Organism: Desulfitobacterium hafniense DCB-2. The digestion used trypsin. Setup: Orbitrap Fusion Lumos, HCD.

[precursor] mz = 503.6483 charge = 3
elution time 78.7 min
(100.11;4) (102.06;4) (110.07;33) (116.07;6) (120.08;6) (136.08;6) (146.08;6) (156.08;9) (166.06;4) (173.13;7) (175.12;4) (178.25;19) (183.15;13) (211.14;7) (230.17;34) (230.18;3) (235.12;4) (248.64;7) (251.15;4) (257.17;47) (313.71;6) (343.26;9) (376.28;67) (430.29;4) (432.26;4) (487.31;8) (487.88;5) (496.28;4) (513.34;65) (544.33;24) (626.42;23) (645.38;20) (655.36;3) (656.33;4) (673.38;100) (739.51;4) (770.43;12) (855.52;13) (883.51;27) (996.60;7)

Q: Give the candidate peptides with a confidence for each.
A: [TMT6plex]-LSGGEPLLHK[TMT6plex]
Assignment confidence: 0.99

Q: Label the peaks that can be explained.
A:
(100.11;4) [?] (102.06;4) [Imm-E] (110.07;33) [Imm-H] (116.07;6) [?] (120.08;6) [?] (136.08;6) [?] (146.08;6) [?] (156.08;9) [?] (166.06;4) [?] (173.13;7) [?] (175.12;4) [?] (178.25;19) [?] (183.15;13) [int(PL-CO)] (211.14;7) [int(PL)] (230.17;34) [intact tag] (230.18;3) [?] (235.12;4) [?] (248.64;7) [?] (251.15;4) [int(LH)] (257.17;47) [y2++] (313.71;6) [y3++] (343.26;9) [b1] (376.28;67) [y1] (430.29;4) [b2] (432.26;4) [?] (487.31;8) [b3] (487.88;5) [?] (496.28;4) [?] (513.34;65) [y2] (544.33;24) [b4] (626.42;23) [y3] (645.38;20) [a5] (655.36;3) [b5-H2O] (656.33;4) [?] (673.38;100) [b5] (739.51;4) [y4] (770.43;12) [b6] (855.52;13) [a7] (883.51;27) [b7] (996.60;7) [b8]

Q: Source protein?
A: ABC transporter related (Dhaf_4465, B8FVR6), residues 437 to 446.

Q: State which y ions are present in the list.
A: y1, y2, y3 and y4.

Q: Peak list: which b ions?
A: b1, b2, b3, b4, b5, b6, b7 and b8.